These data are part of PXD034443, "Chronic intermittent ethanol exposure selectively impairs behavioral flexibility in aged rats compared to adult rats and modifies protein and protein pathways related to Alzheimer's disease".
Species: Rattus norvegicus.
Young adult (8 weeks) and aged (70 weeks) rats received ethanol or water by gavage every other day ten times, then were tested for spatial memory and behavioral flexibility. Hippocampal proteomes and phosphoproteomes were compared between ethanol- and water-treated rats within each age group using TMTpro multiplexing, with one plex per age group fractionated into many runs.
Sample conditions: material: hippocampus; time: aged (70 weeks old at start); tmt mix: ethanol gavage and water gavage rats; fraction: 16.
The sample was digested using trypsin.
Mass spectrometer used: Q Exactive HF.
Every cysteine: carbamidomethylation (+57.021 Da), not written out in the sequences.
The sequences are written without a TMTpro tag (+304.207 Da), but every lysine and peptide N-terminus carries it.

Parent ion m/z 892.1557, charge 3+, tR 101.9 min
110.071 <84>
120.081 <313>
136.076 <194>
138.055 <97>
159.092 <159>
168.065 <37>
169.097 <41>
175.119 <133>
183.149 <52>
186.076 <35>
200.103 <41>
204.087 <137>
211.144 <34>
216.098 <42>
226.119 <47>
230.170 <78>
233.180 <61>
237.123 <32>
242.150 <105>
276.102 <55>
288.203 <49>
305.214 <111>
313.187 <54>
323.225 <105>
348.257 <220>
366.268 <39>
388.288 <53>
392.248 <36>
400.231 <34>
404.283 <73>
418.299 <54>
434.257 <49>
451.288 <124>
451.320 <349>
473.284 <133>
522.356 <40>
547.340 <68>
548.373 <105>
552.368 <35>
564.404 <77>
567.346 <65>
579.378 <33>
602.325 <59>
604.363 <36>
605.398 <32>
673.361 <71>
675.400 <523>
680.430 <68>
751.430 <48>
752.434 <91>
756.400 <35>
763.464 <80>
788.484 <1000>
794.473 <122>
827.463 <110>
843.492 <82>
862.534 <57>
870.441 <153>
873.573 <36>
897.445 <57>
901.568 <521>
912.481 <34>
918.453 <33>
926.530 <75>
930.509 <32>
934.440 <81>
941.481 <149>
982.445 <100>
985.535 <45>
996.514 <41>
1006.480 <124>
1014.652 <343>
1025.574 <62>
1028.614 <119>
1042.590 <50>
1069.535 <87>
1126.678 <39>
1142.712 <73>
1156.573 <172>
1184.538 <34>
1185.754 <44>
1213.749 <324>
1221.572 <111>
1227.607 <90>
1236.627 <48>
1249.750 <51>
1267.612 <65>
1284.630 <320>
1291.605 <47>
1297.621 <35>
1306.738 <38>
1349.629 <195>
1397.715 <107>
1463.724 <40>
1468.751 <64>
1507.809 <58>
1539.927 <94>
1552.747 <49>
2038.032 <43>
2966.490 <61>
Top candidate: ELQLILQALGASQANM(+15.99)AEGQLR
P(correct): 0.99
PTMs: oxidation on M16; Error: +0.3 ppm; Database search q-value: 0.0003; Protein match: Glutamyl-tRNA(Gln) amidotransferase subunit B, mitochondrial (Gatb, A6J5Y1); Position in protein: 238-259; Protein's organism: Rattus norvegicus; Measured neutral mass: 2673.445 Da; Residues the ladder does not order: L9-G10, A11-A14, N15-M16, G19-Q20
Fragment ions: {"175.119": "y1", "216.098": "GAS internal", "242.150": "ALG internal", "288.203": "y2", "305.214": "cleaved tag", "313.187": "LQA internal", "434.257": "b1", "473.284": "y4", "547.340": "b2", "602.325": "y5", "673.361": "y6", "675.400": "b3", "756.400": "y7-64", "788.484": "b4", "870.441": "y8-64", "873.573": "a5", "901.568": "b5", "934.440": "y8", "941.481": "y9-64", "1014.652": "b6", "1069.535": "y10-64", "1142.712": "b7", "1156.573": "y11-64", "1185.754": "a8", "1213.749": "b8", "1227.607": "y12-64", "1284.630": "y13-64", "1291.605": "y12", "1397.715": "y14-64", "1468.751": "y15-64"}